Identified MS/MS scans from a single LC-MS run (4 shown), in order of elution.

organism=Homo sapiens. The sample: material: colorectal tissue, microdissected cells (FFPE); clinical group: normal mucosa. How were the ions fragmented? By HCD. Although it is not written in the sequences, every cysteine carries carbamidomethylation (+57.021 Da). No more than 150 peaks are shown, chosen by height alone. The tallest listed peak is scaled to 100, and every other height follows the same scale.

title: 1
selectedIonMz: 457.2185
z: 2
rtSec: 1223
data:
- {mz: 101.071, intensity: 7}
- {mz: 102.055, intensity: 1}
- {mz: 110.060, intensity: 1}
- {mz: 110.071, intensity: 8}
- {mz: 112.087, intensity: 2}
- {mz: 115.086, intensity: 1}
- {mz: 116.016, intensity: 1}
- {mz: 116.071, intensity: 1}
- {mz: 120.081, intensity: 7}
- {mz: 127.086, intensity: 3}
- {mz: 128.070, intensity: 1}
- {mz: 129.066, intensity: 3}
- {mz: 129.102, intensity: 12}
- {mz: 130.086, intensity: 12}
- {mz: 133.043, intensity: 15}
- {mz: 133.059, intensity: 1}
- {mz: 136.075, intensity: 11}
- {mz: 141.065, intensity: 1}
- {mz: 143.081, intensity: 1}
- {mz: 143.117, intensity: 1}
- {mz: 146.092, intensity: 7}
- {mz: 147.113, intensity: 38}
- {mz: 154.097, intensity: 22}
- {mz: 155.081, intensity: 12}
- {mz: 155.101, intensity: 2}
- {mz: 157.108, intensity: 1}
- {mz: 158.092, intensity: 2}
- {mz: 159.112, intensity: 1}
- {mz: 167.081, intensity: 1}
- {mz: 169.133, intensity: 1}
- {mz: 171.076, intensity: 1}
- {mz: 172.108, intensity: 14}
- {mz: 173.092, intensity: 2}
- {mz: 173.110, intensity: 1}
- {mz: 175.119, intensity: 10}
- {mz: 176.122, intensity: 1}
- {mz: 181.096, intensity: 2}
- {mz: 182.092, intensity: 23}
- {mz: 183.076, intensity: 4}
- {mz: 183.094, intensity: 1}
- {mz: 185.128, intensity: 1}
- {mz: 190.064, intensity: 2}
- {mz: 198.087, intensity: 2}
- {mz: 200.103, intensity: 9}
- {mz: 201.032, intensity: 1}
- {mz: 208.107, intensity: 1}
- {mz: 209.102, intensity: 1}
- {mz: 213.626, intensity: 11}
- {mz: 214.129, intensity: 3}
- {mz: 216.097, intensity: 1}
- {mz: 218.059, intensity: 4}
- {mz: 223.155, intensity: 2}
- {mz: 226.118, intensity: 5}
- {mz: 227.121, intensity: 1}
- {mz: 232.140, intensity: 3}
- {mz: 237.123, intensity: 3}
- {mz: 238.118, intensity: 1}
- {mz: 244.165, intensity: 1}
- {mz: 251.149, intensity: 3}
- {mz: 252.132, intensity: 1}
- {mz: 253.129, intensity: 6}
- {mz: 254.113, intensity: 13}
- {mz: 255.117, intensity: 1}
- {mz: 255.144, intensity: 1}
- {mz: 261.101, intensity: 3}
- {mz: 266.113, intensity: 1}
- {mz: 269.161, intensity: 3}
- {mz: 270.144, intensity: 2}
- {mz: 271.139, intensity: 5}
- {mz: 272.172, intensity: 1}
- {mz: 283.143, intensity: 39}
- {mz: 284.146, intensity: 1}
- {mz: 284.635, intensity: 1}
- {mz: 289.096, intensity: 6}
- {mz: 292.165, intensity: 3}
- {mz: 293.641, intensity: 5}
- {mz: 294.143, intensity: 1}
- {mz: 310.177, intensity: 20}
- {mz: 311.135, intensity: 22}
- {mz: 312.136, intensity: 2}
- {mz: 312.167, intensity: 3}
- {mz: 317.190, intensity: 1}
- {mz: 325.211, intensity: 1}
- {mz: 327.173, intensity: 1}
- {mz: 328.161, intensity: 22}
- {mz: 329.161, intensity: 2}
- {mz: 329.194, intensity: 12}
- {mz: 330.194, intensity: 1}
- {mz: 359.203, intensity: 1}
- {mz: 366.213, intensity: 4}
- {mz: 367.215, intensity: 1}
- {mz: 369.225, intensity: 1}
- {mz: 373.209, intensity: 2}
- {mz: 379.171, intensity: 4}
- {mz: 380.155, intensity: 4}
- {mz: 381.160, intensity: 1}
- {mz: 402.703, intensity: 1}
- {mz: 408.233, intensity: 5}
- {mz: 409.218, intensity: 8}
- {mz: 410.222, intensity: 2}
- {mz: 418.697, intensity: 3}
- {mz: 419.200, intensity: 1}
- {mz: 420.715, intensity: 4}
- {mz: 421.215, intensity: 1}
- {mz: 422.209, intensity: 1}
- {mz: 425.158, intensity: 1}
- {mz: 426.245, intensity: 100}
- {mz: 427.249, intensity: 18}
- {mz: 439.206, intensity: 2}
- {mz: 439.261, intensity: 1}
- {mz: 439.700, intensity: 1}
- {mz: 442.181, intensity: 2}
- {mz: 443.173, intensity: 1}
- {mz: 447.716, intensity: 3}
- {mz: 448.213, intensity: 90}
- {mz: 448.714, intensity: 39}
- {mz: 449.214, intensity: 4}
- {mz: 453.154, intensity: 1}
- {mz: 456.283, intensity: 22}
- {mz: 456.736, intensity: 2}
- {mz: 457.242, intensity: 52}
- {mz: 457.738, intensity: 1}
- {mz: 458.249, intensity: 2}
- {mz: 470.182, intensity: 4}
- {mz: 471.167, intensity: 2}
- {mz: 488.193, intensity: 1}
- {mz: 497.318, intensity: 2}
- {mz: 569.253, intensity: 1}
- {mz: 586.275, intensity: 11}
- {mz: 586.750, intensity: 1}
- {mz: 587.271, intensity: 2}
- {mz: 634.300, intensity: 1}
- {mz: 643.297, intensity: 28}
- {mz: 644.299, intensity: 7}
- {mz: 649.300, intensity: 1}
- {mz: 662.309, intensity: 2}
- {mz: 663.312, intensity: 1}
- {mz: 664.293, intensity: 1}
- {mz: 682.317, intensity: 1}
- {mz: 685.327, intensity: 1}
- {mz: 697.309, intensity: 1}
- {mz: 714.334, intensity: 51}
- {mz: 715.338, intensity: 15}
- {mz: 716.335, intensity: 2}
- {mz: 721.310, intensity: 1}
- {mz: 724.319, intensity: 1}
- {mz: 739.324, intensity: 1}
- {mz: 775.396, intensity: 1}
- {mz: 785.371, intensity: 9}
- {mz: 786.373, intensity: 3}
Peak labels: 175.119 [y1] | 232.140 [y2] | 329.194 [y3] | 426.245 [y4] | 213.626 [y4++] | 586.275 [y5] | 293.641 [y5++] | 643.297 [y6] | 714.334 [y7] | 785.371 [y8] | 200.103 [b2] | 271.139 [b3] | 328.161 [b4] | 488.193 [b5] | 739.324 [b8] | 157.108 [y1-H2O] | 158.092 [y1-NH3] | 214.129 [y2-H2O] | 312.167 [y3-NH3] | 408.233 [y4-H2O] | 409.218 [y4-NH3] | 569.253 [y5-NH3] | 697.309 [y7-NH3] | 182.092 [b2-H2O] | 183.076 [b2-NH3] | 253.129 [b3-H2O] | 254.113 [b3-NH3] | 311.135 [b4-NH3] | 470.182 [b5-H2O] | 471.167 [b5-NH3] | 721.310 [b8-H2O] | 101.071 [a1] | 172.108 [a2] | 448.213 [p-H2O++] | 115.086 [AA-CO internal] | 127.086 [PG-CO internal] | 129.066 [AG internal] | 143.081 [AA internal] | 155.081 [PG internal] | 190.064 [GC-CO internal] | 218.059 [GC internal] | 252.132 [PPG internal] | 289.096 [AGC internal] | 112.087 [imm. R-NH3] | 133.043 [imm. C(cam)] | 173.110 [a2 iso1] | 176.122 [y1 iso1] | 183.094 [b2-H2O iso1] | 255.117 [b3-NH3 iso1] | 294.143 [y5++ iso1] | 312.136 [b4-NH3 iso1] | 329.161 [b4 iso1] | 330.194 [y3 iso1] | 410.222 [y4-NH3 iso1] | 427.249 [y4 iso1] | 448.714 [p-H2O++ iso1] | 449.214 [p-H2O++ iso2] | 644.299 [y6 iso1] | 715.338 [y7 iso1] | 716.335 [y7 iso2] | 786.373 [y8 iso1]
Best hit: QAAGCPPGR - 99%
Precursor mass error: -1.2 ppm
Backbone bonds with an ion: 8 of 8
Measured neutral mass: 912.422 Da

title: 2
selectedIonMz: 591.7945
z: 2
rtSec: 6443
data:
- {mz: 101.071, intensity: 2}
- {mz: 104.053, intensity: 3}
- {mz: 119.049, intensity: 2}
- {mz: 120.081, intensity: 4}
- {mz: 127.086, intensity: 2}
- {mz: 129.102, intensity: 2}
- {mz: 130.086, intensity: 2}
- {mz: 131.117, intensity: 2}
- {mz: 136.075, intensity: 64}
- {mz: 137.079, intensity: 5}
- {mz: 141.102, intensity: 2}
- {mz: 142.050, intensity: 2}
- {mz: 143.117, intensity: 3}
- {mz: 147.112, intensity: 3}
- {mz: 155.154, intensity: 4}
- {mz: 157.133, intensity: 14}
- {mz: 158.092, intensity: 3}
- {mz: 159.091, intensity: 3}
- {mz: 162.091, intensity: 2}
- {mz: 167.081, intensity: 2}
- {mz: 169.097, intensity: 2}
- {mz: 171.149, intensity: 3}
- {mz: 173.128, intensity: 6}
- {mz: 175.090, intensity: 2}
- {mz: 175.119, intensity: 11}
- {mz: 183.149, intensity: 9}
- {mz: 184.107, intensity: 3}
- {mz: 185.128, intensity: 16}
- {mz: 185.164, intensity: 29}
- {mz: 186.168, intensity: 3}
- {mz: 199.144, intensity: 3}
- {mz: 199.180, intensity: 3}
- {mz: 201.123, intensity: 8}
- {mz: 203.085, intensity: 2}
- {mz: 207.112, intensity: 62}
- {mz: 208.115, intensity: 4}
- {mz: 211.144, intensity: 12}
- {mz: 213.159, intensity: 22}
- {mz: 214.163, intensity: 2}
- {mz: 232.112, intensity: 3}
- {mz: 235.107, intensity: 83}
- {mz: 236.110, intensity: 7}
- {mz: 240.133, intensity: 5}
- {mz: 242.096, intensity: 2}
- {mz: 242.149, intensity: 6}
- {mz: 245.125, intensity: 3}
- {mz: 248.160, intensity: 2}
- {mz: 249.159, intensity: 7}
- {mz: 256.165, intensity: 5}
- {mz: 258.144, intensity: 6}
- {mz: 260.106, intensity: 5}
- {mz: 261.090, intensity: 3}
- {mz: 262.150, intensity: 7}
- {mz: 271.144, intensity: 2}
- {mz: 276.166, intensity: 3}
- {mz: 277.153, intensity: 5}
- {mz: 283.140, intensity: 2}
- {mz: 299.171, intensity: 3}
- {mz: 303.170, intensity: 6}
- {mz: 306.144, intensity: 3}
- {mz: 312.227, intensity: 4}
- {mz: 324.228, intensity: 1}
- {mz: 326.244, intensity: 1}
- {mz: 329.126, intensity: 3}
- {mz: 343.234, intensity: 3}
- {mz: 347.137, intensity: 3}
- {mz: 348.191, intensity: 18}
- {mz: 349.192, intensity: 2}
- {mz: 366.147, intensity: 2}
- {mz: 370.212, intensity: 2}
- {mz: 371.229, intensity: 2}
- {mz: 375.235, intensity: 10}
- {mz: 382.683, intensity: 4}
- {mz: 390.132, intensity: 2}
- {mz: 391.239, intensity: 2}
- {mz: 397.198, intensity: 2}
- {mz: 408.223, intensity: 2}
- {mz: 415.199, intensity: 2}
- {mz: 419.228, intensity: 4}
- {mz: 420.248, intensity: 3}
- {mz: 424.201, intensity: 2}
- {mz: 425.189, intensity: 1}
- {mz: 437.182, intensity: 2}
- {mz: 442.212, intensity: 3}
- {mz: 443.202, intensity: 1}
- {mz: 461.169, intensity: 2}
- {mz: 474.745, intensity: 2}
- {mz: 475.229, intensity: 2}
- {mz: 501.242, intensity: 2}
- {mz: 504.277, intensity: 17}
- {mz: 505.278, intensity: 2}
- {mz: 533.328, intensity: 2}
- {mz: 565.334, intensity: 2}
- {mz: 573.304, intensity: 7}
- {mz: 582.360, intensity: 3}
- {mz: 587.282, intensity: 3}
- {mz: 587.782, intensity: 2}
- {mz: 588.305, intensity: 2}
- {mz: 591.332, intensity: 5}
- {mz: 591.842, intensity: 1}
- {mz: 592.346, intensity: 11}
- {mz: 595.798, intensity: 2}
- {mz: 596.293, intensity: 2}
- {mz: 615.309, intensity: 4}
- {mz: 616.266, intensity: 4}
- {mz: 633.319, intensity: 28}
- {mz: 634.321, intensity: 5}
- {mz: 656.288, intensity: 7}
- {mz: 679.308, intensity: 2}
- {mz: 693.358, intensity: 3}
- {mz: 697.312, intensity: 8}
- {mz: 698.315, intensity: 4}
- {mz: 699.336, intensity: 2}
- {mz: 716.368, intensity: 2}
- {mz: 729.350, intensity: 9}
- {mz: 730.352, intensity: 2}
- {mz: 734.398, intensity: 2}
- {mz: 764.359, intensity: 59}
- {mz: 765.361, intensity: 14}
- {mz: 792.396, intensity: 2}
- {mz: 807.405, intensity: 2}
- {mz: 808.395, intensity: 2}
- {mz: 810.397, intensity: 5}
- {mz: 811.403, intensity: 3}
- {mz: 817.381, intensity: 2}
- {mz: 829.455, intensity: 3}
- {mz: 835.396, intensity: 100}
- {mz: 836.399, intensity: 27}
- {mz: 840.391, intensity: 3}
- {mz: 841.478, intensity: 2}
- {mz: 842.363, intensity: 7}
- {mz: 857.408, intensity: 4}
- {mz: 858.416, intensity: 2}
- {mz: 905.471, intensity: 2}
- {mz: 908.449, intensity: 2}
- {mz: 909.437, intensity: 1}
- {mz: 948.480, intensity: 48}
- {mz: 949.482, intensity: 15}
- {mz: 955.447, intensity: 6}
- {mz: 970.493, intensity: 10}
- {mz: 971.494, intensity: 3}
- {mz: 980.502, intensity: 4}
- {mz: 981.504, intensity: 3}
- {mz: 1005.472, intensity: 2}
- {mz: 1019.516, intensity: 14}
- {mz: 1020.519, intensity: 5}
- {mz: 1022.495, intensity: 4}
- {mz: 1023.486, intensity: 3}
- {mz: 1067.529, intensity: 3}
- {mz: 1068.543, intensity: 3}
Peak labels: 175.119 [y1] | 262.150 [y2] | 375.235 [y3] | 504.277 [y4] | 633.319 [y5] | 764.359 [y6] | 382.683 [y6++] | 835.396 [y7] | 948.480 [y8] | 474.745 [y8++] | 1019.516 [y9] | 235.107 [b2] | 348.191 [b3] | 419.228 [b4] | 679.308 [b6] | 158.092 [y1-NH3] | 245.125 [y2-NH3] | 615.309 [y5-H2O] | 817.381 [y7-H2O] | 207.112 [a2] | 157.133 [AI-CO internal] | 173.128 [IS-CO internal] | 175.090 [AM-CO internal] | 185.128 [AI internal] | 201.123 [IS internal] | 203.085 [AM internal] | 256.165 [AIA internal] | 261.090 [ME internal] | 390.132 [MEE internal] | 461.169 [AMEE internal] | 104.053 [imm. M] | 136.075 [imm. Y] | 137.079 [imm. Y iso1] | 208.115 [a2 iso1] | 236.110 [b2 iso1] | 349.192 [b3 iso1] | 505.278 [y4 iso1] | 634.321 [y5 iso1] | 765.361 [y6 iso1] | 836.399 [y7 iso1] | 949.482 [y8 iso1] | 1020.519 [y9 iso1]
Best hit: YAIAMEEISR - 99%
Precursor mass error: -0.5 ppm
Backbone bonds with an ion: 9 of 9
Measured neutral mass: 1181.574 Da

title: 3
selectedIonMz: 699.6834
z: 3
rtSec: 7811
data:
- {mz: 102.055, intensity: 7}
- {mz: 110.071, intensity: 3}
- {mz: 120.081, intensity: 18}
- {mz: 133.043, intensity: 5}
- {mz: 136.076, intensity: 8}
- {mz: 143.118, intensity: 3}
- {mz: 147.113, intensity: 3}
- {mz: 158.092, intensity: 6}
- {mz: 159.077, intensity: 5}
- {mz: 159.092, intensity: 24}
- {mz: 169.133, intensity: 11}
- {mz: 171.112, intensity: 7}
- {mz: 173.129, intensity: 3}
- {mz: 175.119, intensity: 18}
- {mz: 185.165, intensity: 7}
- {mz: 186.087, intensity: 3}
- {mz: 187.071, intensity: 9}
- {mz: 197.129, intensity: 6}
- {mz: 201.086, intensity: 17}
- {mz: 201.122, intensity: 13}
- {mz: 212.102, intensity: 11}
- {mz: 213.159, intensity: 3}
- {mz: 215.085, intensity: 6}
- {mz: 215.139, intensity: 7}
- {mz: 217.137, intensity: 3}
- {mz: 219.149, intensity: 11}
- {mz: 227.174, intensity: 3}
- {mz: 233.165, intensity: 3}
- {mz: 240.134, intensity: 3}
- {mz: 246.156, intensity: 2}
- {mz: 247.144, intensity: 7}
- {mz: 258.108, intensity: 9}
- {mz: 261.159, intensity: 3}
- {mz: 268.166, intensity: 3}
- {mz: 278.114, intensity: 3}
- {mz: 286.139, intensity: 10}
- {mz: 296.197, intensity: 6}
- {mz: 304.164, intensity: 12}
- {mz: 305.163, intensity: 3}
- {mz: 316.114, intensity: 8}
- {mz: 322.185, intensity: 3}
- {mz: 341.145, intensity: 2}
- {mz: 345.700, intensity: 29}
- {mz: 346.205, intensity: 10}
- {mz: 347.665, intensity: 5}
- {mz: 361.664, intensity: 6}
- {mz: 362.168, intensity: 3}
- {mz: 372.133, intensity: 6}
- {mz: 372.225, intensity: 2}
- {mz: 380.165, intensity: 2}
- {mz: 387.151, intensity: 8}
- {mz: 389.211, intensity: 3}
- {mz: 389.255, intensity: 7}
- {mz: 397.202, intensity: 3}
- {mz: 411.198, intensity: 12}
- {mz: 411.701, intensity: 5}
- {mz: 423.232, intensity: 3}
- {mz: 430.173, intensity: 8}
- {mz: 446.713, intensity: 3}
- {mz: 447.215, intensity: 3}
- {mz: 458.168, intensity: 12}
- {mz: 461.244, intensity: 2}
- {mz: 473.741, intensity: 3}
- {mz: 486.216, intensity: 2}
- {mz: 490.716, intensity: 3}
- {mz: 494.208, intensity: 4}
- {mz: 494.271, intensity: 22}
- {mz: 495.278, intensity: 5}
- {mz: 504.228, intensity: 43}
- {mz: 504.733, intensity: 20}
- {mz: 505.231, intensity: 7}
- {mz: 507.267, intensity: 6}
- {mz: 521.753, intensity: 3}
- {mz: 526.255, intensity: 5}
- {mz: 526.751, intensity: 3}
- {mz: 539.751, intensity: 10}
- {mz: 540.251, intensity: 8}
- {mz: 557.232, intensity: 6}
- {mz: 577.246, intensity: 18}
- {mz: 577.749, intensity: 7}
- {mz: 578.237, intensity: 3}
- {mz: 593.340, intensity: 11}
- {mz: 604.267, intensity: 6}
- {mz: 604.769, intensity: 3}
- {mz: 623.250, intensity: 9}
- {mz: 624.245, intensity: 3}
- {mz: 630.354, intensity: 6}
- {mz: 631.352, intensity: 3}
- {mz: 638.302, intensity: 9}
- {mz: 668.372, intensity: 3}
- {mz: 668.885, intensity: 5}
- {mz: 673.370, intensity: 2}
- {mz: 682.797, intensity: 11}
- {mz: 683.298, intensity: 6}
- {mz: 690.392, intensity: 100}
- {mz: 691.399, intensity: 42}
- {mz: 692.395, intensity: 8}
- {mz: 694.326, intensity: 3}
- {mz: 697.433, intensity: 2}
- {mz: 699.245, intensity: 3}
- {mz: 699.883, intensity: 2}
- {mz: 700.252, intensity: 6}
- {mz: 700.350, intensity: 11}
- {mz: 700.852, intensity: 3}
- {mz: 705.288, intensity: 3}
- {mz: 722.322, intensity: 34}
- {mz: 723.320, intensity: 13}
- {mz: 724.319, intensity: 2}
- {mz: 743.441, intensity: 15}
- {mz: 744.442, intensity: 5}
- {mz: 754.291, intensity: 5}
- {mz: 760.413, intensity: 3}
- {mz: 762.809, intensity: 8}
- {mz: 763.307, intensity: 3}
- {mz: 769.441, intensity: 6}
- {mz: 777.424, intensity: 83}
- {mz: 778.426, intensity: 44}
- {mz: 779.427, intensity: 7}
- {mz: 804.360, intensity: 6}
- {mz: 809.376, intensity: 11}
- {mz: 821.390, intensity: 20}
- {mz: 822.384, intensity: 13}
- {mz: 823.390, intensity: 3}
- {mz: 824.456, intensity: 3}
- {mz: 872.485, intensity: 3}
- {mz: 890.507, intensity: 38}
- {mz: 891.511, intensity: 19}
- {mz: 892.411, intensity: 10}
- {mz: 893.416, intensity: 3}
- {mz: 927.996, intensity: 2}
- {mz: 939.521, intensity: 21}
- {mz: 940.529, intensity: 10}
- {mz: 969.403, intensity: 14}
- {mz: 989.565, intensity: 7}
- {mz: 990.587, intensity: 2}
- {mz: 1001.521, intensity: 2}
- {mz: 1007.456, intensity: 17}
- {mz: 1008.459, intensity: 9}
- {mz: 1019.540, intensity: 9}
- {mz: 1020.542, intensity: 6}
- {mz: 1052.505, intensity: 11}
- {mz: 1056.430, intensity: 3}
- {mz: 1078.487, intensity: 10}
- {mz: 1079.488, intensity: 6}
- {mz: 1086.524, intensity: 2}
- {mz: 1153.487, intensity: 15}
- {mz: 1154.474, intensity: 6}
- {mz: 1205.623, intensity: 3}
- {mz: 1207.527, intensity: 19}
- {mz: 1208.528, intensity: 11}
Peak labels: 175.119 [y1] | 322.185 [y2] | 423.232 [y3] | 494.271 [y4] | 593.340 [y5] | 690.392 [y6] | 345.700 [y6++] | 777.424 [y7] | 389.211 [y7++] | 890.507 [y8] | 1019.540 [y9] | 1205.623 [y11] | 186.087 [b2] | 380.165 [b4] | 494.208 [b5] | 623.250 [b6] | 722.322 [b7] | 361.664 [b7++] | 821.390 [b8] | 411.198 [b8++] | 892.411 [b9] | 446.713 [b9++] | 1007.456 [b10] | 504.228 [b10++] | 1078.487 [b11] | 539.751 [b11++] | 1207.527 [b12] | 604.267 [b12++] | 305.163 [y2-NH3] | 673.370 [y6-NH3] | 872.485 [y8-H2O] | 705.288 [b7-NH3] | 804.360 [b8-NH3] | 158.092 [a2] | 694.326 [a7] | 143.118 [VA-CO internal] | 159.077 [AD-CO internal] | 169.133 [PV-CO internal] | 171.112 [VA internal] | 173.129 [LS-CO internal] | 187.071 [AD internal] | 197.129 [PV internal] | 201.086 [AE internal] | 201.122 [LS internal] | 258.108 [ADA internal] | 268.166 [PVA internal] | 286.139 [VAD internal] | 316.114 [DAE internal] | 387.151 [ADAE internal] | 102.055 [imm. E] | 110.071 [imm. H] | 120.081 [imm. F] | 346.205 [y6++ iso1] | 362.168 [b7++ iso1] | 411.701 [b8++ iso1] | 447.215 [b9++ iso1] | 495.278 [y4 iso1] | 504.733 [b10++ iso1] | 505.231 [b10++ iso2] | 540.251 [b11++ iso1] | 604.769 [b12++ iso1] | 691.399 [y6 iso1] | 723.320 [b7 iso1] | 724.319 [b7 iso2] | 778.426 [y7 iso1] | 779.427 [y7 iso2] | 891.511 [y8 iso1] | 893.416 [b9 iso1] | 1008.459 [b10 iso1] | 1020.542 [y9 iso1] | 1079.488 [b11 iso1] | 1208.528 [b12 iso1]
Best hit: NAGHNEVVADAELSPVATFR - 99%
Precursor mass error: -0.1 ppm
Backbone bonds with an ion: 17 of 19
Measured neutral mass: 2096.028 Da

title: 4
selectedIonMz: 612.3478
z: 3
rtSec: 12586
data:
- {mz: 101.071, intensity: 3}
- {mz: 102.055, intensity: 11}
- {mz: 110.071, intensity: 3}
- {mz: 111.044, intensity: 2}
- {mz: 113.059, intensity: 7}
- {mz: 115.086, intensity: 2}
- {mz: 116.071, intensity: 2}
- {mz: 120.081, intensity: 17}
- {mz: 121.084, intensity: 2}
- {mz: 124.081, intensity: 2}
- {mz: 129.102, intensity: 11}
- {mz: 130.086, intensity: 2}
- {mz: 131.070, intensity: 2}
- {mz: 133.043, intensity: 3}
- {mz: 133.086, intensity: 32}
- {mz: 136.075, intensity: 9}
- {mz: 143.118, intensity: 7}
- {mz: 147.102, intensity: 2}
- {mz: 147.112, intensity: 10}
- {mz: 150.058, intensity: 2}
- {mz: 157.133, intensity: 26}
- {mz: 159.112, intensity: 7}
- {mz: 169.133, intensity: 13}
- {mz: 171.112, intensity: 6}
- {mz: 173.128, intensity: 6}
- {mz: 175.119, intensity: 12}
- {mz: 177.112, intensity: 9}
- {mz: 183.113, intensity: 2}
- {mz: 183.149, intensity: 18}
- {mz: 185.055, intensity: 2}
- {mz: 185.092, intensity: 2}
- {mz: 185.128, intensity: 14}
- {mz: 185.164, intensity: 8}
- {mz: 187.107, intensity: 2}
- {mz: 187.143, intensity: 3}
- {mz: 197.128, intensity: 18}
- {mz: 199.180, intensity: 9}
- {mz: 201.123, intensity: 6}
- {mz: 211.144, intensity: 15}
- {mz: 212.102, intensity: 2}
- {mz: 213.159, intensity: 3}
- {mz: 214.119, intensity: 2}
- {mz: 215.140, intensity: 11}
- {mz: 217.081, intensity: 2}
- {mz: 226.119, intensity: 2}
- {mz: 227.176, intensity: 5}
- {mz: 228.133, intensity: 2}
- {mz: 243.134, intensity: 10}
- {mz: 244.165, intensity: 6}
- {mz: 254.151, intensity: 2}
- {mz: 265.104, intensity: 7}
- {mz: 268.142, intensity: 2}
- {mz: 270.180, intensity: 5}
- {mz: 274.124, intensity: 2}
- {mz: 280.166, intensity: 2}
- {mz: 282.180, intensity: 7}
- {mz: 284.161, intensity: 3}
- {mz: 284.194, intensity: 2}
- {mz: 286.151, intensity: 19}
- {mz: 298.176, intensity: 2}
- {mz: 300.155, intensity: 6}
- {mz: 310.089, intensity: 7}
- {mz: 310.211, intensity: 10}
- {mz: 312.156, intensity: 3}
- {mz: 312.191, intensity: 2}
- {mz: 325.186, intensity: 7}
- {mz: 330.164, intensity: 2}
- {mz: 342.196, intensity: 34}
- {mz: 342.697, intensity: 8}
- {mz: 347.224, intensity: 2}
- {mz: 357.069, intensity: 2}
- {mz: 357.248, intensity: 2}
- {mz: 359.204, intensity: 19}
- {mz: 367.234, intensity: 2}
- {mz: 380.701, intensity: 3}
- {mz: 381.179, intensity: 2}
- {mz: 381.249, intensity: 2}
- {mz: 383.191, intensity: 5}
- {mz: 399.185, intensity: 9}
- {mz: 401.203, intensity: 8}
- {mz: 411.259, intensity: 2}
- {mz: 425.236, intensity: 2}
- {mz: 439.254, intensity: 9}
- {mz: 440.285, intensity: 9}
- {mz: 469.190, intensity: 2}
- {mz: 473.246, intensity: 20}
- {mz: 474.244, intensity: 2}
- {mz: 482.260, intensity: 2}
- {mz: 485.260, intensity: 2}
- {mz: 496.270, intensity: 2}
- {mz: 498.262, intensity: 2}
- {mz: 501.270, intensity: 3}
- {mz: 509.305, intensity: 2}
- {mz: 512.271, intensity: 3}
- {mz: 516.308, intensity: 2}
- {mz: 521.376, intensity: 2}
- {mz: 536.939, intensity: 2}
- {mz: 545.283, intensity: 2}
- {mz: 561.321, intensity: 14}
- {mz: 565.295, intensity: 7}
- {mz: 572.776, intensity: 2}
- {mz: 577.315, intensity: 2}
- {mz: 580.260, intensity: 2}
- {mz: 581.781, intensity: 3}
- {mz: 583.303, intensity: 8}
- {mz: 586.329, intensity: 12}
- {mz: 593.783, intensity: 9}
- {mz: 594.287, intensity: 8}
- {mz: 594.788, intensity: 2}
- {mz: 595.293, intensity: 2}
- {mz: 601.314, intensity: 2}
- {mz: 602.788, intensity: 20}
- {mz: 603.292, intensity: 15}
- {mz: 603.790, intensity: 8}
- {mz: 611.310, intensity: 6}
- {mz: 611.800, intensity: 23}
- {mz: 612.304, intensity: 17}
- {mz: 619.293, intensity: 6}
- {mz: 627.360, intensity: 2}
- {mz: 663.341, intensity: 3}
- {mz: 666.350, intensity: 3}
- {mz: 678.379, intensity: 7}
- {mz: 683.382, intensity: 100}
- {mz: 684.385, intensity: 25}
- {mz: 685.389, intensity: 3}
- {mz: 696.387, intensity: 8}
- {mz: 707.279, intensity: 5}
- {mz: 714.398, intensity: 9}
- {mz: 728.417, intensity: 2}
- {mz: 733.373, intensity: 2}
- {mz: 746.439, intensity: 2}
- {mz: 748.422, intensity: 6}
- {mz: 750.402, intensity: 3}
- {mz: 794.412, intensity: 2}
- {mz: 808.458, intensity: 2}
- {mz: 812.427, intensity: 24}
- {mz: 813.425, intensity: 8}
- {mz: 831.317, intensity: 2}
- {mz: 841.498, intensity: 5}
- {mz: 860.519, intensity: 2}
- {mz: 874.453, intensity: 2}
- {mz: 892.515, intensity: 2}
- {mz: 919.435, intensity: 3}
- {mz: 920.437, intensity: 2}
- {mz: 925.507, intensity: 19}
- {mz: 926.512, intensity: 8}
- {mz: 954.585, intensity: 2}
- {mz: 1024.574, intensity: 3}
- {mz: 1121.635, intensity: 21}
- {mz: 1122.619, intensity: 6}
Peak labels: 175.119 [y1] | 359.204 [y3] | 473.246 [y4] | 586.329 [y5] | 683.382 [y6] | 342.196 [y6++] | 812.427 [y7] | 925.507 [y8] | 1024.574 [y9] | 1121.635 [y10] | 561.321 [y10++] | 185.128 [b2] | 300.155 [b3] | 401.203 [b4] | 601.314 [b6] | 714.398 [b7] | 666.350 [y6-NH3] | 794.412 [y7-H2O] | 383.191 [b4-H2O] | 496.270 [b5-H2O] | 583.303 [b6-H2O] | 696.387 [b7-H2O] | 892.515 [b9-H2O] | 157.133 [a2] | 169.133 [PV-CO internal] | 173.128 [LS-CO internal] | 183.113 [LS-H2O internal] | 183.149 [LP-CO internal] | 185.092 [PS internal] | 185.164 [VL-CO internal] | 187.143 [TL-CO internal] | 197.128 [PV internal] | 201.123 [LS internal] | 211.144 [LP internal] | 212.102 [NP internal] | 213.159 [VL internal] | 215.140 [TL internal] | 217.081 [DT internal] | 228.133 [LN internal] | 243.134 [LE internal] | 280.166 [SLP-H2O internal] | 298.176 [SLP internal] | 310.211 [LPV internal] | 312.156 [LDT-H2O internal] | 325.186 [PLN internal] | 330.164 [LDT internal] | 411.259 [LSLP internal] | 439.254 [PVLE internal] | 102.055 [imm. E] | 342.697 [y6++ iso1] | 684.385 [y6 iso1] | 685.389 [y6 iso2] | 813.425 [y7 iso1] | 926.512 [y8 iso1]
Best hit: ALDTLSLPVLEPLNPSR - 99%
Precursor mass error: +0.8 ppm
Backbone bonds with an ion: 13 of 16
Measured neutral mass: 1834.022 Da